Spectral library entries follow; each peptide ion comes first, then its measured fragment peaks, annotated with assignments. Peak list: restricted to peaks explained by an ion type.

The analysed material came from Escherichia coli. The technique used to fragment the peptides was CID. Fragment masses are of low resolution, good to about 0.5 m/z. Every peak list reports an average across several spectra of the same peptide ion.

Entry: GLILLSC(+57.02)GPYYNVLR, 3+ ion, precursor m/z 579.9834
284.30 5 b3
288.20 3 y2
387.40 4 y3
397.40 9 b4
463.00 9 y7++
491.60 11 y8++
501.40 11 y4
510.40 23 b5
511.40 5 b5 13C
597.40 6 b6
615.00 100 y10++
664.50 12 y5
671.50 29 y11++
728.10 24 y12++
784.30 9 y13++
924.60 6 y7
981.60 6 y8
P(correct): 0.99